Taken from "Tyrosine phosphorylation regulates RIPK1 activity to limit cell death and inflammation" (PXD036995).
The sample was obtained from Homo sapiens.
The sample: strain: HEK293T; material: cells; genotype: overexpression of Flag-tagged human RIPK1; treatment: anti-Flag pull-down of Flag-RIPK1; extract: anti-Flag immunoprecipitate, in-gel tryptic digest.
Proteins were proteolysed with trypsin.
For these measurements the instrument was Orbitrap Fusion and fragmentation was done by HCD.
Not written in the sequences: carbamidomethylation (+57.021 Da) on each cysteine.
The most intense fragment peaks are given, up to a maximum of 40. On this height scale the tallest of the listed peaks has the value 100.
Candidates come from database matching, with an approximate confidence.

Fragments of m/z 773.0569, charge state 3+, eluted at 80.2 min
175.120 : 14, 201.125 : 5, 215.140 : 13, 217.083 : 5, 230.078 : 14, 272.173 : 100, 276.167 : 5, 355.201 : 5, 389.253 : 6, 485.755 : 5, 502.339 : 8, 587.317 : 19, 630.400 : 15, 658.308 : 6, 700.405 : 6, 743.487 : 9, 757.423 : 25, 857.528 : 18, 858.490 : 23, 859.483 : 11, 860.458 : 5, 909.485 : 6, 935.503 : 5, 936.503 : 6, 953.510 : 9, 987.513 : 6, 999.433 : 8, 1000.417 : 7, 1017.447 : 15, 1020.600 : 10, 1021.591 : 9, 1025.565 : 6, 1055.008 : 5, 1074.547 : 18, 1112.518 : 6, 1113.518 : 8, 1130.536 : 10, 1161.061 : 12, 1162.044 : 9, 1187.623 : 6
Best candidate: ETGINTGSQELLSETGISLDPR
Match probability: 0.90
Not ruled out: none
Theoretical neutral mass: 2316.1445 Da | Mass error: +1.9 ppm | Backbone bonds with an ion: 9 of 21 | From protein: Inhibitor of nuclear factor kappa-B kinase subunit alpha (CHUK, O15111) | Residues: 344-365 | Taxon: Homo sapiens | Order not shown by the fragments: E1-E10, E14-T15, S18-D20
Ion assignments:
175.120  y1
272.173  y2
587.317  y5
700.405  y6
757.423  y7
987.513  y9
1074.547  y10
1187.623  y11
1017.447  b10
1130.536  b11
999.433  b10-H2O
1000.417  b10-NH3
1112.518  b11-H2O
1113.518  b11-NH3
201.125  int LS
217.083  int SE
Probably mixed in: LPLHLYDTPGSTYNLQILTR (3+, m/z 772.43): y2 276.167, y3 389.253, y4 502.339, y5 630.400, y7 857.528, b8 953.510